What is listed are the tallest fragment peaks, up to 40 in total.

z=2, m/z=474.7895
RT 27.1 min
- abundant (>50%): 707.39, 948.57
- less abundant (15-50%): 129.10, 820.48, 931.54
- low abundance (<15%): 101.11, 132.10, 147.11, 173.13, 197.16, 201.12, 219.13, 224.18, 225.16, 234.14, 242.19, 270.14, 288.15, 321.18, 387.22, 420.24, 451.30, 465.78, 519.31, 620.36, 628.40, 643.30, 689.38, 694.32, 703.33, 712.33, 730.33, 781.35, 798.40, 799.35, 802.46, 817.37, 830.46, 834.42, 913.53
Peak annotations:
m/z 147.11: y1
m/z 234.14: y2
m/z 321.18: y3
m/z 420.24: y4
m/z 519.31: y5
m/z 620.36: y6
m/z 707.39: y7
m/z 820.48: y8
m/z 242.19: b2
m/z 628.40: b6
m/z 802.46: b8
m/z 129.10: y1-H2O
m/z 689.38: y7-H2O
m/z 224.18: b2-H2O
m/z 225.16: b2-NH3
m/z 101.11: a1
m/z 465.78: p-H2O²⁺
m/z 948.57: p
m/z 270.14: int STV-H2O
m/z 288.15: int STV
m/z 387.22: int STVV
Leading candidate: KISTVVSSK
Conf.: secure
Mods: none
Molecular formula: C41H77N11O14
Theoretical neutral mass: 947.5651 Da
Error: -0.7 ppm
Explained intensity: 74%
Bond coverage: 8 of 8
Protein match: Signal recognition particle 14 kDa protein (SRP14, P37108)
Location: 66-74
Protein's organism: Homo sapiens
Observed mass: 947.564 Da

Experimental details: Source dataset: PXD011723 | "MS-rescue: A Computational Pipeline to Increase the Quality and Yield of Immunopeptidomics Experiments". Source organism: Homo sapiens. Conditions of this sample: strain: Jurkat; material: cells; health: T-cell acute lymphoblastic leukemia; treatment: lysis with Triton X-100; dose: 0.113% (w/v); detergent concentration: high relative to critical micelle concentration; extract: HLA class I immunoprecipitation (W6/32); fraction: pooled odd fractions. These peptides were analyzed without prior protease digestion. Recorded on Orbitrap Fusion Lumos.